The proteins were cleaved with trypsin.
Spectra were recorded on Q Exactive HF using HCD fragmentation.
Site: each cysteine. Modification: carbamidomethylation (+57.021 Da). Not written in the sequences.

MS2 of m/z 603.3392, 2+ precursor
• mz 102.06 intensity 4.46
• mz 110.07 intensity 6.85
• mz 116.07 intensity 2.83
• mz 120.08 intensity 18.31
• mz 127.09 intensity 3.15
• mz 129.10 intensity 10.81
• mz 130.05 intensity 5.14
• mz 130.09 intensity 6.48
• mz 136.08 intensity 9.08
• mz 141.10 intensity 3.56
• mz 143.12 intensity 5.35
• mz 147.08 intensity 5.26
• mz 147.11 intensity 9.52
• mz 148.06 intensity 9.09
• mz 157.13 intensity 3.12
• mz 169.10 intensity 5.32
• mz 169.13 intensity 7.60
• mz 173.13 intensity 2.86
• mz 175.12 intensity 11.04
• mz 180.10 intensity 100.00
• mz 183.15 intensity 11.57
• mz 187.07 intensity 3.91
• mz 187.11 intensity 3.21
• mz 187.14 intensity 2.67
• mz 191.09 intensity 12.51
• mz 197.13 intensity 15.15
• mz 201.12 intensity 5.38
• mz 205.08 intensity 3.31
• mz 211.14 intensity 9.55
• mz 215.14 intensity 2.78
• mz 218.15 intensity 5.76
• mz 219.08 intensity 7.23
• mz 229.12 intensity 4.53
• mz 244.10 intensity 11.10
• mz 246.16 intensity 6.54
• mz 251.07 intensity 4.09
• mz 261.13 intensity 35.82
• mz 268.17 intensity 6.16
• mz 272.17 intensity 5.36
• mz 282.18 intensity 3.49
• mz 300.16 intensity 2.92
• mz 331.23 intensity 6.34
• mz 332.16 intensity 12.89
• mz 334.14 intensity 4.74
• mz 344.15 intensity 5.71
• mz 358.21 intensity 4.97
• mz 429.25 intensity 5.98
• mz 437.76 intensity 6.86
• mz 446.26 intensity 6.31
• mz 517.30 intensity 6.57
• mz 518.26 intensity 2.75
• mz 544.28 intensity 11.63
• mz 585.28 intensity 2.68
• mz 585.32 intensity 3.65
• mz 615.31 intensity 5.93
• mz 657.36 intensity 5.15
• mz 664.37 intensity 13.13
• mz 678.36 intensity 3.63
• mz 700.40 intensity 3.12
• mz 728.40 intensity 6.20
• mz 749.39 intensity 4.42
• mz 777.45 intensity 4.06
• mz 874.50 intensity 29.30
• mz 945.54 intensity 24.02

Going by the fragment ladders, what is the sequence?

At charge 2+, a precursor m/z of 603.3392 gives a neutral mass of 1204.664 Da.

We read the y series from the C-terminus, starting from water plus a proton (19.018):
y1 147.11: +128.09 = K
y2 218.15: +71.04 = A
y3 331.23: +113.08 = L/I
y4 446.26: +115.03 = D
y5 517.30: +71.04 = A
y6 664.37: +147.07 = F
y7 777.45: +113.08 = L/I
y8 874.50: +97.05 = P
y9 945.54: +71.04 = A
Delta (MH+ - last y): 260.13 = perhaps L/I + M(+15.99), or P + Y (order unknown)

b ladder from the N-terminus, baseline proton = 1.007:
b2 261.13: +260.12 = perhaps L/I + M(+15.99), or P + Y (order unknown)
b3 332.16: +71.03 = A

Reading, N- to C-terminus: (260.12 Da)APLFADLAK (unresolved stretches are given as masses). L is written for L/I.

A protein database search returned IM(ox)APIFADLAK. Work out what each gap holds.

- IM(ox): calculated 260.119, observed 260.12
Peptide mass: 1204.653 Da (calculated).

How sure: 0.99
Interpreted peaks:
147.11 y_1 +K
218.15 y_2 +A
331.23 y_3 +L
446.26 y_4 +D
517.30 y_5 +A
664.37 y_6 +F
777.45 y_7 +I
874.50 y_8 +P
437.76 y_8++
945.54 y_9 +A
261.13 b_2 +IM(ox)
332.16 b_3 +A
129.10 y_1-H2O
130.09 y_1-NH3
201.12 y_2-NH3
197.13 b_2-CH4SO
268.17 b_3-CH4SO
282.18 internal-API
300.16 internal-ADL
334.14 internal-FAD
358.21 internal-PIF
429.25 internal-APIF
544.28 internal-PIFAD
657.36 internal-PIFADL
120.08 Imm-F